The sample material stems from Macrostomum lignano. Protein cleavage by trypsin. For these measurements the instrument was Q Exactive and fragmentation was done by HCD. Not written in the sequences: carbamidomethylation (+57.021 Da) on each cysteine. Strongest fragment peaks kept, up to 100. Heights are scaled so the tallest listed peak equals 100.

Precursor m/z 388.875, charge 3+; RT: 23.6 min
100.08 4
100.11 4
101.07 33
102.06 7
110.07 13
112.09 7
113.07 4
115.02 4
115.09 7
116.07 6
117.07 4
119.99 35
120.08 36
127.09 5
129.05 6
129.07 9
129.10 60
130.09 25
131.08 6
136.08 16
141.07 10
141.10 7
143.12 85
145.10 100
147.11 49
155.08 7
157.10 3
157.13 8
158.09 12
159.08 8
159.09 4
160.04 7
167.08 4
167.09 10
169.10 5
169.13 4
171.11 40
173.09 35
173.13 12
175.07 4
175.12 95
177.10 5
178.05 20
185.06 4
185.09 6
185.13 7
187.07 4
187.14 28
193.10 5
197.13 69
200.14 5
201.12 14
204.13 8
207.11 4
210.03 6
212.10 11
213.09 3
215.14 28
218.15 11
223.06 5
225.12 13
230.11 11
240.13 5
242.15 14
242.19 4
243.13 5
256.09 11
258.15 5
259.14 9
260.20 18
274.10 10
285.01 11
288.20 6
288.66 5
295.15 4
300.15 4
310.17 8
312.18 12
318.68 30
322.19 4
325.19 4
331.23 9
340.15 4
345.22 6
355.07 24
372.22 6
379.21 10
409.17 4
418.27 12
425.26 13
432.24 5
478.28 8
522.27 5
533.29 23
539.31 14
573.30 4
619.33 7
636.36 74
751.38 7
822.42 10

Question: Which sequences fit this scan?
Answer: {"TAGLADPNLHR": "99%"}

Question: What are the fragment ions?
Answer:
* 145.10 = a2
* 175.12 = y1
* 636.36 = y5
* 173.09 = b2
* 318.68 = y5^2
* 539.31 = y4
* 242.15 = int. AGL
* 110.07 = Imm-H
* 425.26 = y3
* 312.18 = y2
* 158.09 = y1-NH3
* 212.10 = b3-H2O
* 230.11 = b3
* 822.42 = y7
* 310.17 = y5-NH3^2
* 112.09 = Imm-R-NH3
* 155.08 = b2-H2O
* 619.33 = y5-NH3
* 751.38 = y6
* 522.27 = y4-NH3
* 325.19 = b4-H2O
* 295.15 = y2-NH3
* 300.15 = int. LAD

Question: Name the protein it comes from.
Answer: Bleomycin hydrolase (A0A1I8G844), residues 369 to 379; the same sequence is also encoded elsewhere (other genes: 5).